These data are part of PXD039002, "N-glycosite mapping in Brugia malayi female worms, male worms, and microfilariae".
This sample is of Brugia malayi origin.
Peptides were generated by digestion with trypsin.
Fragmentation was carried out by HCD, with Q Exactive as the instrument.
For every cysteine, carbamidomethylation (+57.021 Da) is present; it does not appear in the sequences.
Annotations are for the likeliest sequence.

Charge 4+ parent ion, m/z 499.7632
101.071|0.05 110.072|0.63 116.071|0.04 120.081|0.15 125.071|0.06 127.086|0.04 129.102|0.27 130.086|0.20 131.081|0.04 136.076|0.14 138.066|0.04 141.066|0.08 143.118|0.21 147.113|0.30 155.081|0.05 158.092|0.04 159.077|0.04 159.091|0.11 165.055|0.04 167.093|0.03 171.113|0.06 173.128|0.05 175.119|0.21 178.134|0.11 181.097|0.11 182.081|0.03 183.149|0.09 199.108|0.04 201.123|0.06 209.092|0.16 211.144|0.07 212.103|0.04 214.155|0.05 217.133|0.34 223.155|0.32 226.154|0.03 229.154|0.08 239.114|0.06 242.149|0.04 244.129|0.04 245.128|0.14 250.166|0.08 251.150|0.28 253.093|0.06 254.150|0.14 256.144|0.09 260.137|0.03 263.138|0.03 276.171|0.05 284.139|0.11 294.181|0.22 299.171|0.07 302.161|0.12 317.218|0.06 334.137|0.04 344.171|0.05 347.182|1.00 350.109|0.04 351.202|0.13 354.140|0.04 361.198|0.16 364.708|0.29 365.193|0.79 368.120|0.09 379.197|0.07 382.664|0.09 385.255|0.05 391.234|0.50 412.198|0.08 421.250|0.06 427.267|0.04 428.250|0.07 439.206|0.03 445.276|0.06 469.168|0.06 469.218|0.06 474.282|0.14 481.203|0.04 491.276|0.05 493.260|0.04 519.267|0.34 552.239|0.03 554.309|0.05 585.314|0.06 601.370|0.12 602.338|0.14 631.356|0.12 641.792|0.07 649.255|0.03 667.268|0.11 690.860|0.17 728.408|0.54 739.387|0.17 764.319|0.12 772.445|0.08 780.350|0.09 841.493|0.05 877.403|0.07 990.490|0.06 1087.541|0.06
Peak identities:
  147.113 y1 +K
  294.181 y2 +F
  391.234 y3 +P
  601.370 y5 +PI
  690.860 y12++
  739.387 y13++ +P
  493.260 y13+++
  251.150 b2 +HI
  365.193 b3 +N
  519.267 b5 +PG
  260.137 b5++
  641.792 b12++
  129.102 y1-H2O
  130.086 y1-NH3
  276.171 y2-H2O
  347.182 b3-H2O
  223.155 a2
  491.276 a5
  127.086 internal PG-CO
  155.081 internal PG
  171.113 internal PT-CO
  181.097 internal PT-H2O
  183.149 internal IP-CO
  199.108 internal PT
  211.144 internal IP
  212.103 internal NP
  217.133 internal PF-CO
  239.114 internal TH
  245.128 internal PF
  253.093 internal HD
  354.140 internal THD
  368.120 internal HDD
  469.168 internal THDD
  481.203 internal HDDI
  552.239 internal PTTHD
  667.268 internal PTTHDD
  110.072 H immonium
  120.081 F immonium
Putative IDs:
#1 HINPGPPTTHDDIPIPFK, 0.99
Formula: C92H138N24O26; Precursor error: +1.1 ppm; Intensity explained: 57%; Protein: BMA-WAH-1 (bma-wah-1, A0A0K0JQ16); Location: 64-81; Organism: Brugia malayi; Cleavage: one end was not made by the enzyme; Order not shown by the fragments: H1-I2, P4-G5, P7-D12, P14-I15